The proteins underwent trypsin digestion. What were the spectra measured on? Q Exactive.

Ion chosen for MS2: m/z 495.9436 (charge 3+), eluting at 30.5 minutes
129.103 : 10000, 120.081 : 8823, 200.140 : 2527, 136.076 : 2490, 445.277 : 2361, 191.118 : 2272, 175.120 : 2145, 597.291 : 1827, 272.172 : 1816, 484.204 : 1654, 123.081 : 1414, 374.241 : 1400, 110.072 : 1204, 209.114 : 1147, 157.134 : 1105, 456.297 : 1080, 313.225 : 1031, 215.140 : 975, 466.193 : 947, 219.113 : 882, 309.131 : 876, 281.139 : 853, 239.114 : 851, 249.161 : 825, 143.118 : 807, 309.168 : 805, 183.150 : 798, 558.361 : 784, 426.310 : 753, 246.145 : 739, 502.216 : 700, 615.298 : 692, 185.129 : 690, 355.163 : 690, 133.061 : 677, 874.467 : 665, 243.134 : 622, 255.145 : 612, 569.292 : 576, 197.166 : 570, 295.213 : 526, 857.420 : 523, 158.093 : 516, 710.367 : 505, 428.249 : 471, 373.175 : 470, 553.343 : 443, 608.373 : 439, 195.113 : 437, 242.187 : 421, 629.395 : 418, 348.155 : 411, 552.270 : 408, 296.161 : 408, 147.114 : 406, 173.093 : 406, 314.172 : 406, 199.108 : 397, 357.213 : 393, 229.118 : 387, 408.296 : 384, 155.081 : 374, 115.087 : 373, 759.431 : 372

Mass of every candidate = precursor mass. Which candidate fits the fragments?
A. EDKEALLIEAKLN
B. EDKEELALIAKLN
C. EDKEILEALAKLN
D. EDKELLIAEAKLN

C fits best.

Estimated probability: 99%
Matched peaks:
133.061: y_1
229.118: y_2-NH3
246.145: y_2
296.161: internal LEA-H2O
313.225: internal LAK
314.172: internal LEA
355.163: b_3-H2O
357.213: y_3-NH3
373.175: b_3
374.241: y_3
426.310: internal LAKL
428.249: y_4-NH3
445.277: y_4
484.204: b_4-H2O
502.216: b_4
558.361: y_5
597.291: b_5-H2O
615.298: b_5
629.395: y_6
710.367: b_6-H2O
857.420: b_7